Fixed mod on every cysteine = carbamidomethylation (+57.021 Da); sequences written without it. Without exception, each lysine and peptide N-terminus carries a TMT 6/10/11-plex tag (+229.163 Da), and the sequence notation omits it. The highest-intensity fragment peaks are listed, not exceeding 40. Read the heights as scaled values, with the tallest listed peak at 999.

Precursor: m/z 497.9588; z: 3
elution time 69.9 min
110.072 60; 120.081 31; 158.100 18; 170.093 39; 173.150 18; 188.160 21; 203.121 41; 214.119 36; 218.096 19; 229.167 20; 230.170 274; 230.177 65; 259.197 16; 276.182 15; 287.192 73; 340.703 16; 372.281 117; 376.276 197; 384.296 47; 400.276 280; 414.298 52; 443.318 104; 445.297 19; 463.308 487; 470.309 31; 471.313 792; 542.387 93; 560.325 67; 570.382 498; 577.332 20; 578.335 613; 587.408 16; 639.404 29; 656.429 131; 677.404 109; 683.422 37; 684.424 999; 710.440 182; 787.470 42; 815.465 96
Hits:
1. GLAVNMVDSK, confident
Mods: only the fixed ones
Matched intensity: 87%
Neutral mass: 1490.855 Da
Peak assignments:
y1: 376.28
y2: 463.31
y3: 578.34
y4: 677.40
b1: 287.19
b2: 400.28
b3: 471.31
b4: 570.38
b5: 684.42
b6: 815.47
y2-H2O: 445.30
y3-H2O: 560.33
a1: 259.20
a2: 372.28
a3: 443.32
a4: 542.39
a5: 656.43
a6: 787.47
internal VN: 214.12
tag ion: 230.17

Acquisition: Organism: Homo sapiens. Enzyme used for proteolysis: trypsin. Instrument: Q Exactive HF; fragmentation: HCD.